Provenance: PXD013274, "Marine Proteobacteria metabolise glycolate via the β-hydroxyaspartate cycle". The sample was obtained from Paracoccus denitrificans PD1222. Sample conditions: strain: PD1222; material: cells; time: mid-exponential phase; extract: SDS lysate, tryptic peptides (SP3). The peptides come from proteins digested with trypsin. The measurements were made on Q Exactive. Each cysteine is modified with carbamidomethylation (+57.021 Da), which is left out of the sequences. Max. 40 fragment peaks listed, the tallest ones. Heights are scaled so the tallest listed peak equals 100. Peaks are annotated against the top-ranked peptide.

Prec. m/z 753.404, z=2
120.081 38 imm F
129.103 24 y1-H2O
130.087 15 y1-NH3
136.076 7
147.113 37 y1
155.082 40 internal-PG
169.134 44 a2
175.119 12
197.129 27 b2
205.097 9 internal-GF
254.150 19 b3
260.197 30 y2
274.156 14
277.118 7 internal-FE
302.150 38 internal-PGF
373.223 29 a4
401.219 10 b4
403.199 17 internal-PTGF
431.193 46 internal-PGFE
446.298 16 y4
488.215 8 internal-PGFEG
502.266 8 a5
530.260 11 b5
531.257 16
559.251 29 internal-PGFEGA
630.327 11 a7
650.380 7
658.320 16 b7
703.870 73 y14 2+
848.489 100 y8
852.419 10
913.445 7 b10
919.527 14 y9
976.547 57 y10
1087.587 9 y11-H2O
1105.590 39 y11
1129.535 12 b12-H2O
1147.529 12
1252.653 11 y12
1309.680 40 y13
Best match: VPGFEGAPTGFSVLK 0.99
Modifications: none
Bond coverage: 11 of 14
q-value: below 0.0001
Order taken from the database: P8-G10, S12-V13